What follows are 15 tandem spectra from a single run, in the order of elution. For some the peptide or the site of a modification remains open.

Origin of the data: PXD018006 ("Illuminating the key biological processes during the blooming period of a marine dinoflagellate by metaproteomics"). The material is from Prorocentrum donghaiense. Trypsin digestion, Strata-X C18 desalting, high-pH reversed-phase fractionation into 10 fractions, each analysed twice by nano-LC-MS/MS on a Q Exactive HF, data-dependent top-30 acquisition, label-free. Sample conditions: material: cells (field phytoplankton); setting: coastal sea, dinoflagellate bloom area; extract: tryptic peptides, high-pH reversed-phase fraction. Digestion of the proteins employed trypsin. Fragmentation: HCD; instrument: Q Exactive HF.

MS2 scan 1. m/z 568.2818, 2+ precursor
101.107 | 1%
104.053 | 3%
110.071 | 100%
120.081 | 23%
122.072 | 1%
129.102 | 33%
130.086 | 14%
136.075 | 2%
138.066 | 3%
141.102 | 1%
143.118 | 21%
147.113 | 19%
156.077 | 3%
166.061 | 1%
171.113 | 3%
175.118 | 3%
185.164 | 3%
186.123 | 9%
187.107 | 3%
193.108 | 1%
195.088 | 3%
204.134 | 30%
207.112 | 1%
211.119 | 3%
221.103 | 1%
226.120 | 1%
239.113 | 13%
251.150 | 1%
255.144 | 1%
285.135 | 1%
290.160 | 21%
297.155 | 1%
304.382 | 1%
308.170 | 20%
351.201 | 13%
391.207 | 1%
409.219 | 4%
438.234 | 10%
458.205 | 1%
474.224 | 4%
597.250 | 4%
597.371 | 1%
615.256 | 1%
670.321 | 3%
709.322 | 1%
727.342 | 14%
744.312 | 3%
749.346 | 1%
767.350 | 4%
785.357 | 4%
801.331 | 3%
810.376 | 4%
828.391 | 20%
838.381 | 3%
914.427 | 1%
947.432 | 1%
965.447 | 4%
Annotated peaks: {"101.107": "K immonium", "104.053": "M immonium", "110.071": "H immonium", "120.081": "F immonium", "129.102": "y(1)-18", "130.086": "y(1)-17", "143.118": "a(2)", "147.113": "y(1)", "171.113": "b(2)", "186.123": "y(2)-18", "187.107": "y(2)-17", "204.134": "y(2)", "211.119": "int HT-28", "221.103": "int HT-18", "239.113": "int HT", "251.150": "int IH", "290.160": "b(3)-18", "308.170": "b(3)", "351.201": "y(3)", "391.207": "b(4)-18", "409.219": "b(4)", "438.234": "y(4)", "474.224": "y(9)-18^2", "670.321": "y(6)", "727.342": "y(7)", "767.350": "b(8)-18", "785.357": "b(8)", "810.376": "y(8)-18", "828.391": "y(8)", "947.432": "y(9)-18", "965.447": "y(9)"}
Shortlist:
1. GIHTGTMSFGK [99%]
Monoisotopic mass: 1134.5492 Da | Precursor error: -0.1 ppm

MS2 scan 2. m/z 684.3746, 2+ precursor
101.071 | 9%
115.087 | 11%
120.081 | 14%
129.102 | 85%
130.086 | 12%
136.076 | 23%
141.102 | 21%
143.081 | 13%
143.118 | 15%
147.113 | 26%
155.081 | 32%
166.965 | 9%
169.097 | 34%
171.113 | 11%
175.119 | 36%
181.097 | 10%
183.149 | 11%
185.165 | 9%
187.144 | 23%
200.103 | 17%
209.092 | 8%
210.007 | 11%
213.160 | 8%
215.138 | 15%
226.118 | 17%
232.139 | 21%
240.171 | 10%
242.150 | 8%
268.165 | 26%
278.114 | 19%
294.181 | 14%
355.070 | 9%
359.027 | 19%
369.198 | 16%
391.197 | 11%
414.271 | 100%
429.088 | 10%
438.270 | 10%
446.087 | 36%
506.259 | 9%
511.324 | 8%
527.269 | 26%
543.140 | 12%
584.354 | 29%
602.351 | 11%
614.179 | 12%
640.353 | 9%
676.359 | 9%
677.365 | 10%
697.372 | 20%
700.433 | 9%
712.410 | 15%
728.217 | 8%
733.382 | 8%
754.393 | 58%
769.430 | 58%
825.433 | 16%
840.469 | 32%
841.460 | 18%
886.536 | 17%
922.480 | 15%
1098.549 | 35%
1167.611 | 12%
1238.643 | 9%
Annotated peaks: {"129.102": "y(1)-18", "130.086": "y(1)-17", "136.076": "Y immonium", "147.113": "y(1)", "506.259": "y(5)", "676.359": "y(7)", "677.365": "y(7)+i"}
Shortlist:
1. KAYDVLGINTGSK picked at isotope +2 [65%]

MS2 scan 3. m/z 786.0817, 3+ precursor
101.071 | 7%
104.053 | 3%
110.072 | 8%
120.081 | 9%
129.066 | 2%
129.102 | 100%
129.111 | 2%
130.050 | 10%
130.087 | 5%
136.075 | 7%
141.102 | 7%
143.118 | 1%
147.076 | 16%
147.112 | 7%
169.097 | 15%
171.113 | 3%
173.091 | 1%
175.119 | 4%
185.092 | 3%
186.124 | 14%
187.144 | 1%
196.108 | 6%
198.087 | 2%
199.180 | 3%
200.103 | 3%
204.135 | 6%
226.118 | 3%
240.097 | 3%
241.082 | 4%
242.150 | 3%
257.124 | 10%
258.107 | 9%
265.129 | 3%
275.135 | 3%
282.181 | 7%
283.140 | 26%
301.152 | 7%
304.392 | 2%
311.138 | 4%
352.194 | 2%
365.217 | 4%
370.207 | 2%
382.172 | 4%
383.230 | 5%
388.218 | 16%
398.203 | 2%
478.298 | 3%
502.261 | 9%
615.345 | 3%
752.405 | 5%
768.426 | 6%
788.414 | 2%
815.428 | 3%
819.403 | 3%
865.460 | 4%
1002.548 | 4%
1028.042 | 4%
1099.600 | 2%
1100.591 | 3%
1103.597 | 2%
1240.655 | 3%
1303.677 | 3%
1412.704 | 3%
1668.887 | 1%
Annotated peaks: {"110.072": "H immonium", "120.081": "F immonium", "129.102": "y(1)-18", "130.087": "y(1)-17", "147.112": "y(1)", "186.124": "y(2)-18", "204.135": "y(2)", "226.118": "b(5)-18^2", "282.181": "int PAL", "283.140": "b(3)-18", "301.152": "b(3)", "370.207": "y(4)-18", "383.230": "int PALT", "388.218": "y(4)", "398.203": "b(4)", "502.261": "y(5)", "615.345": "y(6)", "752.405": "y(7)", "1002.548": "y(9)", "1028.042": "y(19)^2", "1103.597": "y(10)", "1240.655": "y(11)", "1412.704": "y(13)"}
Shortlist:
1. N[+0.9840]GKPALTLFGDHTHLHINPSGK picked at isotope +1 [90%]
Monoisotopic mass: 2354.2131 Da

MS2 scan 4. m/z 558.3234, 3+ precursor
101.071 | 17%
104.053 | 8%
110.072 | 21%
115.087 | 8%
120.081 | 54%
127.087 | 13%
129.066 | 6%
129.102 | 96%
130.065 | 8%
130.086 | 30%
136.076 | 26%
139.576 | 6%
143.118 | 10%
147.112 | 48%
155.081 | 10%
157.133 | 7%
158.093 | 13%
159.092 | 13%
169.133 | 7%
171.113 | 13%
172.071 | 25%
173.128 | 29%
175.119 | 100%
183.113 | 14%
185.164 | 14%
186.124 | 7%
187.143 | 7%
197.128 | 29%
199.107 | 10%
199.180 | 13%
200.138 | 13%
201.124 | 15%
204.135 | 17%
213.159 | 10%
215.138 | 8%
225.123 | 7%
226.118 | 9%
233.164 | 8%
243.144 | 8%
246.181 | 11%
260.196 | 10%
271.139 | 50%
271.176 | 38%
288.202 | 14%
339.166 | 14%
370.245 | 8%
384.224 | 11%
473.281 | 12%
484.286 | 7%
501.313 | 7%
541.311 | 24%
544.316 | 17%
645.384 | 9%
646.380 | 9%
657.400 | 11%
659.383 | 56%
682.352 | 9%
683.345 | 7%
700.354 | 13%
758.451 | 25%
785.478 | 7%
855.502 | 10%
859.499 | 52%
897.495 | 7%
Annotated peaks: {"158.093": "y(1)-17", "175.119": "y(1)", "183.113": "b(2)-17", "200.138": "b(2)", "271.139": "int GNV", "271.176": "y(2)-17", "288.202": "y(2)", "370.245": "y(3)-17", "384.224": "int GNVL", "484.286": "y(4)-17", "501.313": "y(4)", "541.311": "y(5)-17", "659.383": "y(6)", "682.352": "b(7)-18", "700.354": "b(7)", "758.451": "y(7)", "859.499": "y(8)"}
Shortlist:
1. AKDGLNTITVTGNVLR picked at isotope +1 [90%]
Monoisotopic mass: 1670.9315 Da | Protein: Isocitrate dehydrogenase (NADP(+)) (PCOR1329_LOCUS9168, A0ABN9Q9U3) | Location: 565-580

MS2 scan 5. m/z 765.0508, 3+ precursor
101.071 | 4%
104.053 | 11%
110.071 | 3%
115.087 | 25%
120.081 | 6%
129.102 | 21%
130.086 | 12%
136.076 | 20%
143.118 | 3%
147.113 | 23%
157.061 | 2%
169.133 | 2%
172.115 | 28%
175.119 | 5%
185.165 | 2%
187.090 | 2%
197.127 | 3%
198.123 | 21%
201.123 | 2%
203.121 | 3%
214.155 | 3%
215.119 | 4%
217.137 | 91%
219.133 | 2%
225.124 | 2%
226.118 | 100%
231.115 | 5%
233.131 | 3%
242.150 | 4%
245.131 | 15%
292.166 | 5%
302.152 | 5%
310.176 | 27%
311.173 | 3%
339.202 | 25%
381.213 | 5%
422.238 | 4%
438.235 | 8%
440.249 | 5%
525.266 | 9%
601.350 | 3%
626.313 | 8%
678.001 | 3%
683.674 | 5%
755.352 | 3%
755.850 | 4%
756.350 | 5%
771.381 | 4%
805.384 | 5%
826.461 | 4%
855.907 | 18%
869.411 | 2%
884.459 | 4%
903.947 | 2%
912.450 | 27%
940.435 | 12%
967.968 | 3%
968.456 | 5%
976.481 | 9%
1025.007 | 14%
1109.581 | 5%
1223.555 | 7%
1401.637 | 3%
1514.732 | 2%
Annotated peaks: {"104.053": "M immonium", "129.102": "y(1)-18", "130.086": "y(1)-17", "136.076": "Y immonium", "147.113": "y(1)", "217.137": "a(2)", "245.131": "b(2)", "292.166": "y(2)-18", "310.176": "y(2)", "381.213": "y(3)", "438.235": "y(4)", "525.266": "y(5)", "626.313": "y(6)", "755.352": "y(7)", "756.350": "y(7)+i", "940.435": "y(9)", "1223.555": "y(12)"}
Shortlist:
1. MIP[+15.9949]ELTVIRPADANETSGAYK picked at isotope +1 [70%]
2. M[+15.9949]IPELTVIRPADANETSGAYK picked at isotope +1 [15%]

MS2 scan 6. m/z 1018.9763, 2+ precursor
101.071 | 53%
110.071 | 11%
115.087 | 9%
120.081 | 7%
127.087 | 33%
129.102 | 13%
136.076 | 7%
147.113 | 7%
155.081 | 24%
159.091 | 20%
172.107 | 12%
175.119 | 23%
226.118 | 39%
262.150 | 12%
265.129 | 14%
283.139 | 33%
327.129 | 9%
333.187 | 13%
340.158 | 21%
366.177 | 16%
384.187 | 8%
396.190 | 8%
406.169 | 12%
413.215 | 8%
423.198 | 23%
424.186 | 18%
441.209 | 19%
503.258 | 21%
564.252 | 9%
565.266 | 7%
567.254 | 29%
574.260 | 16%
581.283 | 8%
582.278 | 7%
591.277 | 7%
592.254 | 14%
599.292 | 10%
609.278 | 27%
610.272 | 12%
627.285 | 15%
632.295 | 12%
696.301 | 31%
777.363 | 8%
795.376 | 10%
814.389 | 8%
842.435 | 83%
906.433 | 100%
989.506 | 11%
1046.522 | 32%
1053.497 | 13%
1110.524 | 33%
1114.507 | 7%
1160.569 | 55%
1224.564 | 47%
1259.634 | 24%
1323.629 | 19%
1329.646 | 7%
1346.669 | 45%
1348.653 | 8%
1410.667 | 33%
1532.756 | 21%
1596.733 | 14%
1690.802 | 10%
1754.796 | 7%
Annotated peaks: {"101.071": "Q immonium", "120.081": "F immonium", "127.087": "a(2)", "155.081": "b(2)", "159.091": "W immonium", "175.119": "y(1)", "226.118": "int PQ", "262.150": "y(2)", "265.129": "b(3)-18", "283.139": "b(3)", "333.187": "y(3)", "340.158": "b(4)", "384.187": "int PQGT", "413.215": "a(5)", "423.198": "b(5)-18", "424.186": "b(5)-17", "441.209": "b(5)", "503.258": "y(5)-64", "567.254": "y(5)", "599.292": "a(6)", "609.278": "b(6)-18", "627.285": "b(6)", "632.295": "y(6)-64", "696.301": "y(6)", "795.376": "b(8)-18", "842.435": "y(8)-64", "906.433": "y(8)", "989.506": "y(9)-64", "1046.522": "y(10)-64", "1053.497": "y(9)", "1110.524": "y(10)", "1114.507": "b(11)-17", "1160.569": "y(11)-64", "1224.564": "y(11)", "1259.634": "y(12)-64", "1323.629": "y(12)", "1346.669": "y(13)-64", "1410.667": "y(13)", "1596.733": "y(14)", "1754.796": "y(16)"}
Shortlist:
1. GPQGTWSVNGFPIESM[+15.9949]ASR [75%]

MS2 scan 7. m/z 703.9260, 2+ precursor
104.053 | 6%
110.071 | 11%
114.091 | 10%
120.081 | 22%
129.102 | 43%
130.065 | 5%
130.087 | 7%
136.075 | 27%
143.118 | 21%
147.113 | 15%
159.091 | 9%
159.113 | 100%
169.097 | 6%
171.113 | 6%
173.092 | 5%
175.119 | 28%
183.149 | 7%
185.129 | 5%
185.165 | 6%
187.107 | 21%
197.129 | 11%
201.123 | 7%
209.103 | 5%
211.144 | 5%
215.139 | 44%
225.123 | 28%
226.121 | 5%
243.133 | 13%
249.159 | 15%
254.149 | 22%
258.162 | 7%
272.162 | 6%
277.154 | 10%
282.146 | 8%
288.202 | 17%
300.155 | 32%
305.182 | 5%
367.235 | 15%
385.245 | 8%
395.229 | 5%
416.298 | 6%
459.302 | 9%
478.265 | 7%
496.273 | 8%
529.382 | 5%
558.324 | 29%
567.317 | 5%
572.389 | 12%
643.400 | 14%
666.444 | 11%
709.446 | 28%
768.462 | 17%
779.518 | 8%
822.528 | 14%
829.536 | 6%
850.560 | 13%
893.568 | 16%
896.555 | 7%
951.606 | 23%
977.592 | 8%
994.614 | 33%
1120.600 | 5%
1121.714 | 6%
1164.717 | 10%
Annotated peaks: {"110.071": "H immonium", "175.119": "y(1)", "215.139": "a(2)", "225.123": "b(2)-18", "243.133": "b(2)", "272.162": "a(3)", "282.146": "b(3)-18", "288.202": "y(2)", "300.155": "b(3)", "385.245": "int LGIT", "395.229": "b(4)-18", "459.302": "y(3)", "496.273": "b(5)-18", "567.317": "b(6)-18", "572.389": "y(4)", "709.446": "y(5)", "822.528": "y(6)", "893.568": "y(7)", "977.592": "y(8)-17", "994.614": "y(8)", "1164.717": "y(10)"}
Shortlist:
1. ELGITALHIK[+43.0058]LR [90%]
Monoisotopic mass: 1405.8405 Da | Precursor error: -2.2 ppm

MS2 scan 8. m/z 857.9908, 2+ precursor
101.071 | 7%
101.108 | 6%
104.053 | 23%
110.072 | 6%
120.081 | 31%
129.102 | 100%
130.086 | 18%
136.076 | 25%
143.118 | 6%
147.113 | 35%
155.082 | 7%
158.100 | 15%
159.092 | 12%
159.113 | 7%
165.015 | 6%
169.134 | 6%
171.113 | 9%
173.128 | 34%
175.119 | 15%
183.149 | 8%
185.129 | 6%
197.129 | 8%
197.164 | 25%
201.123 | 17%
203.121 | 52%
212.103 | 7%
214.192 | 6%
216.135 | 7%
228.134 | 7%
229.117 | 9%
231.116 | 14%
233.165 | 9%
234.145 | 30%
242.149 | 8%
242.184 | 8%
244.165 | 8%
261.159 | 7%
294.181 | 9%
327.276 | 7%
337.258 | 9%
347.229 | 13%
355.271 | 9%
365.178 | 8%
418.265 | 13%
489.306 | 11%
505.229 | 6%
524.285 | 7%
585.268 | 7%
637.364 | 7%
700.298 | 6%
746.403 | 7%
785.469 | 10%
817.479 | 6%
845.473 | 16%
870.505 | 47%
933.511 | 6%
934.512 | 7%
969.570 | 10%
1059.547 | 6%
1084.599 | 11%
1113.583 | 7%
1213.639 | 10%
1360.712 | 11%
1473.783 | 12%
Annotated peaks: {"101.108": "a(1)", "120.081": "F immonium", "129.102": "y(1)-18", "130.086": "y(1)-17", "147.113": "y(1)", "214.192": "a(2)", "216.135": "y(2)-18", "234.145": "y(2)", "242.149": "int GLA", "242.184": "b(2)", "327.276": "a(3)", "337.258": "b(3)-18", "347.229": "y(3)", "355.271": "b(3)", "418.265": "y(4)", "489.306": "y(5)", "505.229": "int LFED", "524.285": "int PNGLAA", "746.403": "b(6)", "817.479": "a(7)", "845.473": "b(7)", "870.505": "y(9)", "969.570": "y(10)", "1084.599": "y(11)", "1113.583": "b(10)", "1213.639": "y(12)", "1360.712": "y(13)", "1473.783": "y(14)"}
Shortlist:
1. KILFEDVPNGLAALSK [99%]
Monoisotopic mass: 1713.9665 Da | Precursor error: +0.3 ppm

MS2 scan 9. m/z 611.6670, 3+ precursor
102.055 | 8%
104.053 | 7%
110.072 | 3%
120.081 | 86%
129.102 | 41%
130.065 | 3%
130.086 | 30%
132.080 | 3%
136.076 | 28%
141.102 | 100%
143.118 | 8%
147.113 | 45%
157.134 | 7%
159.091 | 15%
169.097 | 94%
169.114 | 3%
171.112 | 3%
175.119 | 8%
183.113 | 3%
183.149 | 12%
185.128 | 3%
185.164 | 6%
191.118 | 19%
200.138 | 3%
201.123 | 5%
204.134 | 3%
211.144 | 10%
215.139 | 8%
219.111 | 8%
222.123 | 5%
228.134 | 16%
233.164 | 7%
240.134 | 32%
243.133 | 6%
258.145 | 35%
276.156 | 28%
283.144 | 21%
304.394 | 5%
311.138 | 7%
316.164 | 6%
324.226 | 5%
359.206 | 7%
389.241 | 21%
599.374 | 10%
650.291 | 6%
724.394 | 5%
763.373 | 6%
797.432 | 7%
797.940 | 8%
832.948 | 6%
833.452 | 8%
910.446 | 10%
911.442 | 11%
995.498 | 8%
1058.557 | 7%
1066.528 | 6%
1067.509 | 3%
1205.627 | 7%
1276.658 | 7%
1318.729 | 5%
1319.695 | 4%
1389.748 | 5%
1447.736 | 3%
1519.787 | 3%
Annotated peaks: {"102.055": "E immonium", "120.081": "F immonium", "129.102": "y(1)-18", "130.086": "y(1)-17", "141.102": "a(2)", "147.113": "y(1)", "157.134": "int LA-28", "169.097": "b(2)", "183.113": "int SL-18", "183.149": "int PI-28", "185.128": "int LA", "191.118": "int AF-28", "201.123": "int SL", "211.144": "int PI", "215.139": "int IE-28", "219.111": "int AF", "222.123": "b(3)-18", "240.134": "b(3)", "243.133": "int IE", "258.145": "y(2)-18", "276.156": "y(2)", "316.164": "int PAF", "324.226": "int PII", "389.241": "y(3)", "599.374": "y(5)", "797.432": "y(14)^2", "797.940": "y(14)^2+i", "832.948": "y(15)^2", "833.452": "y(15)^2+i"}
Shortlist:
1. APAFGSLADRFTPIIEK [90%]
Monoisotopic mass: 1831.9832 Da | Precursor error: -2.2 ppm | Protein: Uncharacterized protein (PCOR1329_LOCUS46941, A0ABN9UB51) | Location: 941-957

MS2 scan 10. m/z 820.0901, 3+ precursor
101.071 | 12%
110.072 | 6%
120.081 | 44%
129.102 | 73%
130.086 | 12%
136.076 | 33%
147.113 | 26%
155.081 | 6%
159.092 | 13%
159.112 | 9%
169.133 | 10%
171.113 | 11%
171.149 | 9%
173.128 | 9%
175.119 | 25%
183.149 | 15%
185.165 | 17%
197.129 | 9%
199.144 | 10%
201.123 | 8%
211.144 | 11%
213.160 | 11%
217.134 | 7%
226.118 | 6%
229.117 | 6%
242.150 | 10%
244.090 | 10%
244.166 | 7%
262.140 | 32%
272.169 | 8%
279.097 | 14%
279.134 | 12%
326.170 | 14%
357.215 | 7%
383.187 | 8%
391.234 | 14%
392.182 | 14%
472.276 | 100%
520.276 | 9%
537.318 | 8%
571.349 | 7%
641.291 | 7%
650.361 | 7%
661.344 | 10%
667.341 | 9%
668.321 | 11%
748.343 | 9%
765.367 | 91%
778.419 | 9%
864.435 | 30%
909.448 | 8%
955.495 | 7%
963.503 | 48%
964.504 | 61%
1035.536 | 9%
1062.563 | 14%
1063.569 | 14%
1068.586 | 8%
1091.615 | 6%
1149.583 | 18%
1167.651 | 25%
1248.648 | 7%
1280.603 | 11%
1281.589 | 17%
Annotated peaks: {"101.071": "Q immonium", "120.081": "F immonium", "136.076": "Y immonium", "159.092": "W immonium", "175.119": "y(1)", "244.090": "int AGD", "383.187": "y(6)^2", "391.234": "b(3)", "392.182": "int YVE", "520.276": "b(4)", "667.341": "b(5)", "668.321": "y(5)", "748.343": "y(6)-17", "765.367": "y(6)", "864.435": "y(7)", "909.448": "b(7)", "963.503": "y(8)", "964.504": "y(8)+i", "1062.563": "y(9)", "1063.569": "y(9)+i"}
Shortlist:
1. KYVEFNQQAGDLVVVPSGWYR picked at isotope +3 [90%]
2. KYVEFNQQ[+0.9840]AGDLVVVPSGWYR picked at isotope +2 [5%]
Monoisotopic mass: 2454.2332 Da | Protein: JmjC domain-containing protein (PCOR1329_LOCUS82598, A0ABN9Y509) | Location: 387-407

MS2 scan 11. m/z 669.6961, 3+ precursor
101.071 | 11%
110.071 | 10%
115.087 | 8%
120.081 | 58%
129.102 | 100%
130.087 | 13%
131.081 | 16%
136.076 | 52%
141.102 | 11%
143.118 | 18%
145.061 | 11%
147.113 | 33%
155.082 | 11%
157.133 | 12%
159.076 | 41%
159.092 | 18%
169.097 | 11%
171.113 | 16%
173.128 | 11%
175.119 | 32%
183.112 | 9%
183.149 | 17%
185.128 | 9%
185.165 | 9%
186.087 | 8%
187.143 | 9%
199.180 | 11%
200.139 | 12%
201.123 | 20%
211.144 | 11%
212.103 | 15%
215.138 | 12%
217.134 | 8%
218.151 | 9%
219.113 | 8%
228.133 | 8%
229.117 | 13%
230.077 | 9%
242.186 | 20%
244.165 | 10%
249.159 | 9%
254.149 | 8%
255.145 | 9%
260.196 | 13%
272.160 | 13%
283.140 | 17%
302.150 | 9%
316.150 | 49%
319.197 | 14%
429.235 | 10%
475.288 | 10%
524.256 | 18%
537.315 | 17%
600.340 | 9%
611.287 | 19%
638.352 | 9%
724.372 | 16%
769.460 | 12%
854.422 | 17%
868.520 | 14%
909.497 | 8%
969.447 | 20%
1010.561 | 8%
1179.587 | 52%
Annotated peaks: {"129.102": "y(1)-18", "130.087": "y(1)-17", "131.081": "a(2)", "136.076": "Y immonium", "147.113": "y(1)", "159.076": "b(2)", "200.139": "y(2)-18", "201.123": "y(2)-17", "218.151": "y(2)", "244.165": "a(3)", "254.149": "b(3)-18", "272.160": "b(3)", "316.150": "int LSD", "319.197": "y(3)", "429.235": "int LSDL", "475.288": "y(5)", "638.352": "y(6)", "854.422": "y(8)", "969.447": "y(9)", "1179.587": "y(11)"}
Shortlist:
1. TGLSDLLKPLN[+0.9840]SEYGVTAK [99%]
Monoisotopic mass: 2006.0572 Da | Precursor error: +4.6 ppm

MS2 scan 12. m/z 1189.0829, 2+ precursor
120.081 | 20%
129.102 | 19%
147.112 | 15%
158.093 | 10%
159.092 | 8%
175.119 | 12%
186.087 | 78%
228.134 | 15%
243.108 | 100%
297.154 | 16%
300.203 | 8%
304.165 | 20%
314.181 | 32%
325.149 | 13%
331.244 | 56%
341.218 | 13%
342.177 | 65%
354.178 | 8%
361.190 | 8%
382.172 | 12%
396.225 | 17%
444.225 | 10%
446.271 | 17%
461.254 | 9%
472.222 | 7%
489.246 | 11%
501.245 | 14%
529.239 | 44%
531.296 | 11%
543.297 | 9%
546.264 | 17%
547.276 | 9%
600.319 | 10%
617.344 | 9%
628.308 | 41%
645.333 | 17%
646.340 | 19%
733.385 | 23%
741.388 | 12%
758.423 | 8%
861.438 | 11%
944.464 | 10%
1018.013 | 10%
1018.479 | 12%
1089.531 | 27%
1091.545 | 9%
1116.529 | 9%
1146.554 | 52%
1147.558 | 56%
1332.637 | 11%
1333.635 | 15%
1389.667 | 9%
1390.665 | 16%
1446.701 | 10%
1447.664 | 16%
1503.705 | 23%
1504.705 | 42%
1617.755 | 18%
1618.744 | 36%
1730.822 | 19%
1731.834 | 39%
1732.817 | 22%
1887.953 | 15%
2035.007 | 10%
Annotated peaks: {"120.081": "F immonium", "129.102": "y(1)-18", "147.112": "y(1)", "158.093": "a(2)", "159.092": "W immonium", "186.087": "b(2)", "228.134": "int LN", "243.108": "b(3)", "304.165": "int GVF", "314.181": "a(4)", "325.149": "b(4)-17", "342.177": "b(4)", "361.190": "int GVFG", "461.254": "a(5)", "472.222": "b(5)-17", "489.246": "b(5)", "529.239": "b(6)-17", "546.264": "b(6)", "617.344": "a(7)", "628.308": "b(7)-17", "645.333": "b(7)", "646.340": "b(7)+i", "741.388": "b(8)-17", "758.423": "b(8)", "944.464": "y(18)^2", "1018.013": "y(19)^2", "1390.665": "y(12)", "1447.664": "y(13)", "1504.705": "y(14)", "1618.744": "y(15)", "1731.834": "y(16)", "2035.007": "y(19)"}
Shortlist:
1. NAGVFGVLNGGSWGPM[+15.9949]QNAEARK picked at isotope +1 [55%]
2. NAGVFGVLNGGSW[+15.9949]GPMQNAEARK picked at isotope +1 [40%]
Protein: Uncharacterized protein (PCOR1329_LOCUS49096, A0ABN9ULF9) | Location: 1026-1048

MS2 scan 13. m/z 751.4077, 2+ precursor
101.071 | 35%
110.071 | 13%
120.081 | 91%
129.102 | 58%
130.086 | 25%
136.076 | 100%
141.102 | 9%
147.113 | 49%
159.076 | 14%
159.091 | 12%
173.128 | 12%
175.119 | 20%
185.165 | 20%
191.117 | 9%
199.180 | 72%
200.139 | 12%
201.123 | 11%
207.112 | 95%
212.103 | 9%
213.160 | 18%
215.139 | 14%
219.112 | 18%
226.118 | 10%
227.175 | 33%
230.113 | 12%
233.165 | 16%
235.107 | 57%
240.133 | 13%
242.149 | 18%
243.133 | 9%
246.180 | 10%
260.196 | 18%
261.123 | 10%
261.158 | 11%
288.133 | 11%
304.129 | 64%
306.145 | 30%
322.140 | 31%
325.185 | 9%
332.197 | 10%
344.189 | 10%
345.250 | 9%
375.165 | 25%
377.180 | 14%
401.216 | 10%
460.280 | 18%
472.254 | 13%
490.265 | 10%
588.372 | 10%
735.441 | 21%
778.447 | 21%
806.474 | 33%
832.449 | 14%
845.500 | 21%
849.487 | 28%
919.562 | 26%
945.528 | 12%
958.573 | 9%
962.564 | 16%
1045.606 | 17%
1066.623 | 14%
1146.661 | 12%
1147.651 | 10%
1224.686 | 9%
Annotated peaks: nothing assigned
Shortlist: unidentified

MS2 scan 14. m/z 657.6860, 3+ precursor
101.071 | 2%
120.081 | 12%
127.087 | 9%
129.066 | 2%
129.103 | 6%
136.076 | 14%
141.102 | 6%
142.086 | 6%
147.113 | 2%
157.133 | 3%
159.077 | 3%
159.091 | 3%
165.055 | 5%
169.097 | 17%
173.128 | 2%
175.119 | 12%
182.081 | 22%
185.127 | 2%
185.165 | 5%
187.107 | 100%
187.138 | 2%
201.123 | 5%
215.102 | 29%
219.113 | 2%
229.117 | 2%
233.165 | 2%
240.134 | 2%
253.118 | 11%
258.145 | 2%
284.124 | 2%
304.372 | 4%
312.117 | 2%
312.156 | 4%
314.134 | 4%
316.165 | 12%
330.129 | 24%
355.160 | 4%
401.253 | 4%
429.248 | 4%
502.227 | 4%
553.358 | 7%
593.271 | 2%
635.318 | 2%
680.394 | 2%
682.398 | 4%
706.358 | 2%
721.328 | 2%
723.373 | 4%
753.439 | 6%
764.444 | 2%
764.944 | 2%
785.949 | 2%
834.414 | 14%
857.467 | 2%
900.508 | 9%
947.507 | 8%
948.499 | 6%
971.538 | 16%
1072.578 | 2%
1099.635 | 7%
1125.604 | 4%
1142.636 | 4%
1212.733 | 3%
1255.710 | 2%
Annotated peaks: {"120.081": "F immonium", "141.102": "int AP-28", "169.097": "int AP", "175.119": "y(1)", "187.107": "a(2)", "215.102": "b(2)", "219.113": "int AF", "240.134": "int APA", "284.124": "int DAP", "312.117": "b(3)-18", "316.165": "int PAF", "330.129": "b(3)", "355.160": "int DAPA", "429.248": "int PAFI", "553.358": "y(4)", "682.398": "y(5)", "753.439": "y(6)", "785.949": "y(13)^2", "900.508": "y(7)", "971.538": "y(8)", "1125.604": "y(9)-17", "1142.636": "y(9)", "1255.710": "y(10)"}
Shortlist:
1. DVDAPAFIK[+43.0058]AFAEHLKR [40%]

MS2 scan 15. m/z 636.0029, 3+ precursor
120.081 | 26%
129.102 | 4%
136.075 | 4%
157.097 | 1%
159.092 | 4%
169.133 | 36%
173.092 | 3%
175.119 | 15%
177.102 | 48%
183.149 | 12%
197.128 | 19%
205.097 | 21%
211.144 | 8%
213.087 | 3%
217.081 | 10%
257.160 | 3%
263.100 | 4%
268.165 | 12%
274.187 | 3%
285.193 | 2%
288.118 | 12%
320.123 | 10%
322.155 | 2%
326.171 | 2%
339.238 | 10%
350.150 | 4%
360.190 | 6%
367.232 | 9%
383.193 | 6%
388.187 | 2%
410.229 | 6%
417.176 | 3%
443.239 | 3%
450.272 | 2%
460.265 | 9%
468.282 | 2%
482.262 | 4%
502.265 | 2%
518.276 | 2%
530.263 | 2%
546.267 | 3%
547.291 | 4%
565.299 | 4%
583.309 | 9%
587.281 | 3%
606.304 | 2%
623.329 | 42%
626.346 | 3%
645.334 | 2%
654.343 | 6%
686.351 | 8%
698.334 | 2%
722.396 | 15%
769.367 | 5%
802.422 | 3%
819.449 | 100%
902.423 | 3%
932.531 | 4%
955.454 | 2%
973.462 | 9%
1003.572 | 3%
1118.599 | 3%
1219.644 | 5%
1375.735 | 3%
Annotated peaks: {"120.081": "F immonium", "129.102": "int GV-28", "136.075": "Y immonium", "157.097": "int GV", "159.092": "W immonium", "169.133": "int PV-28", "175.119": "y(1)", "177.102": "a(2)", "183.149": "int PL-28", "197.128": "int PV", "205.097": "b(2)", "211.144": "int PL", "213.087": "int DP", "217.081": "int TD", "257.160": "y(2)-17", "263.100": "int FD", "268.165": "int PLG", "274.187": "y(2)", "288.118": "int TDA", "320.123": "b(3)", "322.155": "int YW-28", "326.171": "int DPL", "350.150": "int YW", "360.190": "int PVY", "367.232": "int PLGV", "383.193": "int DPLG", "410.229": "y(6)^2", "417.176": "b(4)", "443.239": "y(3)-17", "460.265": "y(3)", "468.282": "int PLGVT", "502.265": "a(5)", "530.263": "b(5)", "546.267": "int PVYW", "583.309": "int PLGVTD", "587.281": "b(6)", "606.304": "y(4)-17", "623.329": "y(4)", "645.334": "int PVYWV", "686.351": "b(7)", "722.396": "y(5)", "802.422": "y(6)-17", "819.449": "y(6)", "902.423": "b(9)", "932.531": "y(7)", "955.454": "b(10)-18", "973.462": "b(10)", "1003.572": "y(8)", "1118.599": "y(9)", "1219.644": "y(10)", "1375.735": "y(12)"}
Shortlist:
1. GFDPLGVTDALPVYWVR picked at isotope +1 [99%]
Monoisotopic mass: 1903.9832 Da